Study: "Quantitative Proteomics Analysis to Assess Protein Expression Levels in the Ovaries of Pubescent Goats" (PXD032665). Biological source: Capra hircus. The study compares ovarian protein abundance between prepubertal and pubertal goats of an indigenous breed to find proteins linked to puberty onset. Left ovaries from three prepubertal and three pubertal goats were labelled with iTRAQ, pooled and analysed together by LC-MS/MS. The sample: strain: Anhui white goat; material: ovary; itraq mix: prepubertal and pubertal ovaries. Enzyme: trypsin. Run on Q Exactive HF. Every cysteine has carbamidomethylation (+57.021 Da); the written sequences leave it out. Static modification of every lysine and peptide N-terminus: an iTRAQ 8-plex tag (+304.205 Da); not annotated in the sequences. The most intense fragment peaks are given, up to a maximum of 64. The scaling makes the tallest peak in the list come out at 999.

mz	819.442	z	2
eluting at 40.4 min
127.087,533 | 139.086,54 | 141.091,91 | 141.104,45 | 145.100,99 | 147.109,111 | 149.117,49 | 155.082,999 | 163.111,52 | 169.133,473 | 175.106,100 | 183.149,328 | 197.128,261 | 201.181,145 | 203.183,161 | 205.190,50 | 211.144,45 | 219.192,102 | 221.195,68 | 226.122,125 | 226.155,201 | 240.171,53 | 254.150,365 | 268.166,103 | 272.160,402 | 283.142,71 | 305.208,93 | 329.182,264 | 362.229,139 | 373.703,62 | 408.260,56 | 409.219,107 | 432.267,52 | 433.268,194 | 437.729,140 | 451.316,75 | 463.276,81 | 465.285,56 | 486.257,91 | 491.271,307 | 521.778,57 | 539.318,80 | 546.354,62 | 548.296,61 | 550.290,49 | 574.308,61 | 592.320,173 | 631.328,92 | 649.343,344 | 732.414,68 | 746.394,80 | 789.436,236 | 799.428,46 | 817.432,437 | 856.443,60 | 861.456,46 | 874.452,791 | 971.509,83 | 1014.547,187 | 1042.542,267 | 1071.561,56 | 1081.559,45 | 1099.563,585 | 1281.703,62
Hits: {"GETGPAGPAGPIGPVG": 0.99}
Molecular formula: C65[13C]7H116N19[15N]O23 | Intensity explained: 74% | Cleavages seen: 13 of 15 | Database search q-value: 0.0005 | Protein match: Collagen type I alpha 1 chain (COL1A1, A0A452FHU9) | Location: 1066-1081 | Precursor neutral mass: 1636.869 Da
Peak identities:
127.087,533 int. GP-CO | 139.086,54 ? | 141.091,91 ? | 141.104,45 ? | 145.100,99 ? | 147.109,111 ? | 149.117,49 ? | 155.082,999 int. GP | 163.111,52 ? | 169.133,473 int. PV-CO | 175.106,100 y2 | 183.149,328 int. PI-CO | 197.128,261 int. PV | 201.181,145 ? | 203.183,161 ? | 205.190,50 ? | 211.144,45 int. PI | 219.192,102 ? | 221.195,68 ? | 226.122,125 ? | 226.155,201 ? | 240.171,53 ? | 254.150,365 y3-H2O | 268.166,103 int. GPI | 272.160,402 y3 | 283.142,71 ? | 305.208,93 ? | 329.182,264 y4 | 362.229,139 b1 | 373.703,62 ? | 408.260,56 ? | 409.219,107 ? | 432.267,52 ? | 433.268,194 ? | 437.729,140 ? | 451.316,75 ? | 463.276,81 a2 | 465.285,56 ? | 486.257,91 ? | 491.271,307 b2 | 521.778,57 ? | 539.318,80 y6 | 546.354,62 ? | 548.296,61 ? | 550.290,49 ? | 574.308,61 b3-H2O | 592.320,173 b3 | 631.328,92 b4-H2O | 649.343,344 b4 | 732.414,68 ? | 746.394,80 b5 | 789.436,236 a6 | 799.428,46 b6-H2O | 817.432,437 b6 | 856.443,60 b7-H2O | 861.456,46 ? | 874.452,791 b7 | 971.509,83 b8 | 1014.547,187 a9 | 1042.542,267 b9 | 1071.561,56 ? | 1081.559,45 b10-H2O | 1099.563,585 b10 | 1281.703,62 ?